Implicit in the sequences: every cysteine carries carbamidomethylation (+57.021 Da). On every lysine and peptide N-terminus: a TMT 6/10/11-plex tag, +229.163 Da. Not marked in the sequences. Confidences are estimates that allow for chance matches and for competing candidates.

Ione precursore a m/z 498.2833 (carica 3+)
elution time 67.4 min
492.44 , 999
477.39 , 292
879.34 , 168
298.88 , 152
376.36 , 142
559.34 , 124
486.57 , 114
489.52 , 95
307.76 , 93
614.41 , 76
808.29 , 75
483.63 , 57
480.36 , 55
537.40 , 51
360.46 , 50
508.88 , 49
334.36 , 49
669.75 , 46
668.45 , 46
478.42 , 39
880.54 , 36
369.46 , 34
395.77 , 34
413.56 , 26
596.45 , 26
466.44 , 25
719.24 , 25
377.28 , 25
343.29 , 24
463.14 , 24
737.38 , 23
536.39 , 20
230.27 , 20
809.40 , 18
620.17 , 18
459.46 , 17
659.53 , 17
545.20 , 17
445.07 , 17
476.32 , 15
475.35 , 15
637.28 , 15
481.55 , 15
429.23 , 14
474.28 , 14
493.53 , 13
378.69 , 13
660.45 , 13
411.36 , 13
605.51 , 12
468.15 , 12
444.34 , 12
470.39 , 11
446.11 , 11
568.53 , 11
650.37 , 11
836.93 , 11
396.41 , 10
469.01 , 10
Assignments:
376.36: y1+ +K
477.39: y2+ +T
614.41: y3+ +H
307.76: y3++
343.29: y4++ +A
537.40: b2+ +FC
737.38: b4+ +LS
369.46: b4++
808.29: b5+ +A
879.34: b6+ +A
508.88: b7++ +H
596.45: y3-H2O+
668.45: y4-NH3+
395.77: b5-H2O++
492.44: prec-H2O+++
478.42: y2+ 13C
809.40: b5+ 13C
Best candidate: FCLSAAHTK
How sure: 99%
Modified residues: only the fixed ones | Error: +0.5 ppm | Explained intensity: 63% | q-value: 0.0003 | From protein: Serine palmitoyltransferase 2 (SPTLC2, O15270) | Species: Homo sapiens | Residues the ladder does not order: F1-C2, L3-S4

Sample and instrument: The sample was obtained from Homo sapiens. Conditions of this sample: run type: fraction series; material: hiPSC-derived pancreatic endocrine cells and adult pancreatic islets (mixed in TMT pool); extract: basic pH reversed-phase peptide fraction. The protease used was trypsin. Instrument and fragmentation method: Orbitrap Fusion, CID. Fragment tolerance: 0.5 m/z.